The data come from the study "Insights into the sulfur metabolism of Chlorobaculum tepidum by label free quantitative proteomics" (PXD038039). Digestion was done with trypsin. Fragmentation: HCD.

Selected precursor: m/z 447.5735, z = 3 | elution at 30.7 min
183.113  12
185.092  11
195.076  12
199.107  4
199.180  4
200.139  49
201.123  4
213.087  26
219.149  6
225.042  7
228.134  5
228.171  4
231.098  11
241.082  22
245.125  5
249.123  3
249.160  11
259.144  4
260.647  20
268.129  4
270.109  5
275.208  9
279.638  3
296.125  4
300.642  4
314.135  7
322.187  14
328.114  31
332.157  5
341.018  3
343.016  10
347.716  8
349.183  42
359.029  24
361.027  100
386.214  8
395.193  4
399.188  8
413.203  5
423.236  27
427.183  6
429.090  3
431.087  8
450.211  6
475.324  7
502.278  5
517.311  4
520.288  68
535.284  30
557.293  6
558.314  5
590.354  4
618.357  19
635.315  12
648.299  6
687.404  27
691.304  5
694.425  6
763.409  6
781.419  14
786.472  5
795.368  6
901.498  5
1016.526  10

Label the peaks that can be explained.
275.208 is y2, 475.324 is y4, 590.354 is y5, 687.404 is y6, 786.472 is y7, 901.498 is y8, 1016.526 is y9, 557.293 is y10^2, 228.134 is b2, 200.139 is a2

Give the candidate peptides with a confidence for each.
NLPDDVPDTVKK, 0.99

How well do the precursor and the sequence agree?
With a calculated m/z of 447.5734, the error comes to +0.2 ppm.